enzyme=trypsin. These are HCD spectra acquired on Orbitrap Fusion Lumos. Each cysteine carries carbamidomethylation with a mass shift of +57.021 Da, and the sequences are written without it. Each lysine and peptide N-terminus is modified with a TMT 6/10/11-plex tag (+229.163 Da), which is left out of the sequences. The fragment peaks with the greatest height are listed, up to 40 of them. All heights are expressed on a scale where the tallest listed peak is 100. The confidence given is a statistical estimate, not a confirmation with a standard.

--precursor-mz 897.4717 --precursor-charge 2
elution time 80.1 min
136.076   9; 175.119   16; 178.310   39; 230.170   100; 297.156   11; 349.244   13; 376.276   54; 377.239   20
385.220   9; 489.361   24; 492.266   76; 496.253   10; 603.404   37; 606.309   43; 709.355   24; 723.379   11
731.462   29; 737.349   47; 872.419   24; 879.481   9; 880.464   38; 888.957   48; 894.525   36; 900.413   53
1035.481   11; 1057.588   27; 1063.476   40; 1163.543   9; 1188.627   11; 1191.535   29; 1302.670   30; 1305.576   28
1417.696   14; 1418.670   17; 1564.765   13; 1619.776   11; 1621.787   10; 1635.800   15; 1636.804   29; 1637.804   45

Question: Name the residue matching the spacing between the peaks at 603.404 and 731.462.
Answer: A gap of 128.058 fits glutamine (Q), residue mass 128.059.

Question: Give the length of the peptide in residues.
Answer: A total of 10 residues.

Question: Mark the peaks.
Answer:
m/z 376.276: y1
m/z 489.361: y2
m/z 603.404: y3
m/z 731.462: y4
m/z 894.525: y5
m/z 1057.588: y6
m/z 1188.627: y7
m/z 1302.670: y8
m/z 1417.696: y9
m/z 709.355: y9^2
m/z 377.239: b1
m/z 492.266: b2
m/z 606.309: b3
m/z 737.349: b4
m/z 900.413: b5
m/z 1063.476: b6
m/z 1191.535: b7
m/z 1305.576: b8
m/z 1418.670: b9
m/z 349.244: a1
m/z 872.419: a5
m/z 1035.481: a6
m/z 1163.543: a7
m/z 888.957: precursor-NH3^2
m/z 136.076: imm(Y)
m/z 230.170: cleaved tag

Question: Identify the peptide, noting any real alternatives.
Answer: FDNMYYQNLK
Reliability: 99%